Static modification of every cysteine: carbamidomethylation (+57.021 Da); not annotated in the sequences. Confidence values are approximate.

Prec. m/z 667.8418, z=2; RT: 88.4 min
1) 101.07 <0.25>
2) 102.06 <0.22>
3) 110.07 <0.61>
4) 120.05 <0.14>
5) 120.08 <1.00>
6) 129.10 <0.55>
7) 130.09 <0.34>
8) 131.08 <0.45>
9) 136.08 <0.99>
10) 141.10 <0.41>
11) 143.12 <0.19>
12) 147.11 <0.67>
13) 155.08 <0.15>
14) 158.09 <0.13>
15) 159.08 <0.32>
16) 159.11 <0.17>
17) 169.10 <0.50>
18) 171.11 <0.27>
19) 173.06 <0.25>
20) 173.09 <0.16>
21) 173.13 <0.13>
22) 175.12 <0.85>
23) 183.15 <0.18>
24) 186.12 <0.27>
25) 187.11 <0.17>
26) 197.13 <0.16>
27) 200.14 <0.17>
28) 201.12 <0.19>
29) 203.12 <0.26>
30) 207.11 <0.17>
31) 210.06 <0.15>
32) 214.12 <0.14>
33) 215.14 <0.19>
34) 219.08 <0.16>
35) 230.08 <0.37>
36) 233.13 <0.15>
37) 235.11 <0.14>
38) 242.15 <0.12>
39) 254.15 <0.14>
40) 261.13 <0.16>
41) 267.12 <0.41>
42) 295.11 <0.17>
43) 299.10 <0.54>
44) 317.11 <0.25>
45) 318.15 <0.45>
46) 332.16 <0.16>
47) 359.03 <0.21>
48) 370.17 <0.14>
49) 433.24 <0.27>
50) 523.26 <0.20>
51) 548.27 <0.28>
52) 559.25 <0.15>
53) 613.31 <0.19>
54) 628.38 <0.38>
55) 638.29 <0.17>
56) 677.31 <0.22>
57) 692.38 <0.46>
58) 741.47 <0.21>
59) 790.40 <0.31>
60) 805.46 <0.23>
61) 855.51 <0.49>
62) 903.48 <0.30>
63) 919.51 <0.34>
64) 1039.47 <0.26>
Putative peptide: DGGSVNLGM[Oxidation]TVIR
ID confidence: 0.99
Alternative assignments: nothing close
Modified residues: oxidation on M9
Elemental formula: C54H95N17O20S
Precursor error: +2.3 ppm
Bond coverage: 7 of 12
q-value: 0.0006
Source protein: Probable small nuclear ribonucleoprotein G (snr-7, Q9N4G9)
Location: 51-63
Species: Caenorhabditis elegans
Precursor neutral mass: 1333.669 Da
Order taken from the database: D1-G2, G8-I12
Peaks accounted for: 158.09 -> y1-NH3; 173.06 -> b2; 175.12 -> y1; 230.08 -> b3; 299.10 -> b4-H2O; 317.11 -> b4; 628.38 -> y6-CH4SO; 692.38 -> y6; 741.47 -> y7-CH4SO; 805.46 -> y7; 855.51 -> y8-CH4SO; 919.51 -> y8

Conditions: The study's record names Caenorhabditis elegans and Homo sapiens. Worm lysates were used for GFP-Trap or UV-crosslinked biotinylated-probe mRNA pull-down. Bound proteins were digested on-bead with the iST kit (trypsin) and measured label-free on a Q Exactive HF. Protein cleavage by trypsin. Acquisition: HCD on Q Exactive HF.